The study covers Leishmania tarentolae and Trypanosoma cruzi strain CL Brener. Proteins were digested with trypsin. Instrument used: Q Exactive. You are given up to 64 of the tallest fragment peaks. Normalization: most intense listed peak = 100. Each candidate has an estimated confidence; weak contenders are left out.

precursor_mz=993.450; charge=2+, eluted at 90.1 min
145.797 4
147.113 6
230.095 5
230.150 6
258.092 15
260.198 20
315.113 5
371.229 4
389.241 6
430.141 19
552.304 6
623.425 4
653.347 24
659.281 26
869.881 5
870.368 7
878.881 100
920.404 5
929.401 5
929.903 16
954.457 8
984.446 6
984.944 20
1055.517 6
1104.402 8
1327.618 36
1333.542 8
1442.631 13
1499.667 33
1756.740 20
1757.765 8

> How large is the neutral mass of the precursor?
Taking the proton mass 1.00728 off the m/z and then multiplying by 2 gives 1984.885 Da.

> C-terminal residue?
K = lysine.

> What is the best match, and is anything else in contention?
#1 KTPC[+57.0215]GN[+0.9840]GTNTWDTYELK - 0.99

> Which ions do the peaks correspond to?
y15^2 = 878.88, y11 = 1327.62, y13 = 1499.67, b6 = 659.28, y5 = 653.35, y15 = 1756.74, y2 = 260.20, precursor-17^2 = 984.94, PC[+57.0215]GN[+0.9840] internal = 430.14, PC[+57.0215] internal = 258.09, y7 = 954.46, b12 = 1333.54, y15-17^2 = 870.37, y3 = 389.24, y4 = 552.30, precursor-18^2 = 984.45, y8 = 1055.52, y1 = 147.11, b2 = 230.15, b16^2 = 920.40, PC[+57.0215]-28 internal = 230.10, PC[+57.0215]G internal = 315.11, y16^2 = 929.40, y15-18^2 = 869.88, y3-18 = 371.23

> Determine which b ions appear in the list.
b2, b6, b12 and b16.

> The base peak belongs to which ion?
The peak at m/z 878.881 is the ion y15^2, which here means the last 15 residues (PCGNGTNTWDTYELK), charge 2+.

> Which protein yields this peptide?
Small ribosomal subunit protein uS10 (Tc00.1047053508475.10, Q4D6H7, Trypanosoma cruzi), residues 64 to 80.